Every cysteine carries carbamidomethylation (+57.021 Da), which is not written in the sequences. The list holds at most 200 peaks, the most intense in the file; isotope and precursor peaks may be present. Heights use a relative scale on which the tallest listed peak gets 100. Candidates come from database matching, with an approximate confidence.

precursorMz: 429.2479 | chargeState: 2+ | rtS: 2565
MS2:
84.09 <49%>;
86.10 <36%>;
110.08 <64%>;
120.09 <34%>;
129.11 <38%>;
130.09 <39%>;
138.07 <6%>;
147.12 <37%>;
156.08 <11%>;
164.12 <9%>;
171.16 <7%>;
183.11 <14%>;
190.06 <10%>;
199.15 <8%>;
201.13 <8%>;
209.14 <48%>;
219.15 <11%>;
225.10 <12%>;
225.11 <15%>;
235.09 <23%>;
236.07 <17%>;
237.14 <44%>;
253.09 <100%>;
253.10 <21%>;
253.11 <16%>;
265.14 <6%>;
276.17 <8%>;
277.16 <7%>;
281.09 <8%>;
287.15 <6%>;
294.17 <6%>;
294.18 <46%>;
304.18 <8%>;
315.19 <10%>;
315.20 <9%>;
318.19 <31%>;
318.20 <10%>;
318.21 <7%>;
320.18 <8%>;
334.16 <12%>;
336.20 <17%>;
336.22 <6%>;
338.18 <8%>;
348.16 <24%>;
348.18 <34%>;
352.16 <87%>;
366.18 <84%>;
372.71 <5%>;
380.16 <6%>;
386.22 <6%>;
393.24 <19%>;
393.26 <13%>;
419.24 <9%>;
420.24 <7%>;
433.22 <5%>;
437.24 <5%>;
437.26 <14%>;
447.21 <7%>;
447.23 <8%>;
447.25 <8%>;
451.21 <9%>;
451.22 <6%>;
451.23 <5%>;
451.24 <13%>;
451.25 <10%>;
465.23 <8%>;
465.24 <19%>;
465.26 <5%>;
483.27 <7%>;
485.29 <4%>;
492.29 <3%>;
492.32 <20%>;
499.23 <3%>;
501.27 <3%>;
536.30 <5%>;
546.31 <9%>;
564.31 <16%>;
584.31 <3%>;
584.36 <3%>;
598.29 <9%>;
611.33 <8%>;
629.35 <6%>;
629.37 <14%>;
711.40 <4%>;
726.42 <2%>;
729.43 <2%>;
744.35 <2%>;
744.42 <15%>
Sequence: LDHVVFK (0.98)
Formula: C41H64N10O10; Error: +0.7 ppm; Cleavages seen: 5 of 6; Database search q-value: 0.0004
Interpreted peaks:
294.18 → y_2
393.24 → y_3
492.32 → y_4
629.37 → y_5
315.19 → y_5++
372.71 → y_6++
366.18 → b_3
465.24 → b_4
564.31 → b_5
276.17 → y_2-H2O
277.16 → y_2-NH3
447.23 → b_4-H2O
546.31 → b_5-H2O
338.18 → a_3

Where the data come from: Recorded for this sample: organism: Helicobacter pylori. Proteins were digested with trypsin.